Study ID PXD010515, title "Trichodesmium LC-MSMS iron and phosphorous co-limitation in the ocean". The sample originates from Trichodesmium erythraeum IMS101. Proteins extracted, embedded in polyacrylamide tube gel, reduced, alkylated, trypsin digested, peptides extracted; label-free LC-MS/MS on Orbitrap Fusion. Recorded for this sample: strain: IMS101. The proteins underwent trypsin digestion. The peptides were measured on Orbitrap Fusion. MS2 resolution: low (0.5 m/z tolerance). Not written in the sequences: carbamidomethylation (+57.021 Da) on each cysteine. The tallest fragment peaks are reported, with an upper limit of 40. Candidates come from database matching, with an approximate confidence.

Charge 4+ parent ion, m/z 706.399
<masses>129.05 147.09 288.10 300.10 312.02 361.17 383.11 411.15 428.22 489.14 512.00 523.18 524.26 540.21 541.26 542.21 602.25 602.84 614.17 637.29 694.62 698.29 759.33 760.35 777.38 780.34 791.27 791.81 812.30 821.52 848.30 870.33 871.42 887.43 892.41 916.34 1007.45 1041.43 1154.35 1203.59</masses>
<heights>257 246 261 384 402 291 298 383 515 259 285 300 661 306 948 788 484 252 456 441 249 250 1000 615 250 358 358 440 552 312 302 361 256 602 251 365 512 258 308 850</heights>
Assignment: KSVLLPEAEDLKEEILQQGLEVITK
Certainty: highly likely, 90%
PTMs: none; Calculated mass: 2821.5688 Da; Intensity explained: 31%; Bonds covered: 8 of 24; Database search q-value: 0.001; From protein: Spermatogenesis-associated protein 20-like TRX domain-containing protein (Tery_0863, Q117Q5); Organism: Trichodesmium erythraeum; Order taken from the database: K1-L4, P6-E14, L16-Q17, G19-V22, I23-T24
Peak identities:
129.05  y1-H2O
147.09  y1
361.17  y3
428.22  b4
541.26  b5
759.33  y7
760.35  y7 isotope
791.81  b14^2
848.30  b15^2
887.43  y8